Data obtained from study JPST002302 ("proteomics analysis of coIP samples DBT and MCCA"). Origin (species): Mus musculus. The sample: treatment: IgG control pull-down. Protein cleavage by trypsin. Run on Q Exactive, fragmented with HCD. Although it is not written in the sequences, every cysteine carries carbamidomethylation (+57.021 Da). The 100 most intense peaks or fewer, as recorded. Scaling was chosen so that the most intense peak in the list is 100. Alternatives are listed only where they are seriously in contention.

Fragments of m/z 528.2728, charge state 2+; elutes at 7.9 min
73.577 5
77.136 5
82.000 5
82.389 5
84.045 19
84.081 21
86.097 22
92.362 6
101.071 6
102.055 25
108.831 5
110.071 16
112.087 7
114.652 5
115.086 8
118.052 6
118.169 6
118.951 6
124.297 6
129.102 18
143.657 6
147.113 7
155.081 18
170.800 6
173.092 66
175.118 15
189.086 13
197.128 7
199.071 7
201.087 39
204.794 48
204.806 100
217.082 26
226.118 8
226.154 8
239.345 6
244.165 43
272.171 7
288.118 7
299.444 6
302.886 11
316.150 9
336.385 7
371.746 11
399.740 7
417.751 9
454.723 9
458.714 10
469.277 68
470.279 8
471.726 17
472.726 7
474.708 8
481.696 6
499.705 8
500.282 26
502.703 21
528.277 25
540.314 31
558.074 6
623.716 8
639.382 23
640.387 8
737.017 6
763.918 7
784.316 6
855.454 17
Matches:
1) AESEVAPGAPK (prob. 99%)
Modifications: none
Molecular formula: C45H74N12O17
Precursor mass error: +1.5 ppm
Matched intensity: 42%
Backbone bonds with an ion: 7 of 10
Protein: Myosin-binding protein C, cardiac-type (Mybpc3, Q3UIK0)
Location: 111-121
Species: Mus musculus
Measured neutral mass: 1054.531 Da
Residues the ladder does not order: A1-E2, P7-A9
Matched peaks:
m/z 84.045: imm(E-18)
m/z 84.081: imm(K-17)
m/z 102.055: imm(E)
m/z 129.102: y1-18
m/z 147.113: y1
m/z 173.092: a2
m/z 201.087: b2
m/z 226.118: APG internal
m/z 226.154: y2-18
m/z 244.165: y2
m/z 288.118: b3
m/z 316.150: SEV internal
m/z 469.277: y5
m/z 470.279: y5 13C
m/z 540.314: y6
m/z 639.382: y7
m/z 640.387: y7 13C
m/z 855.454: y9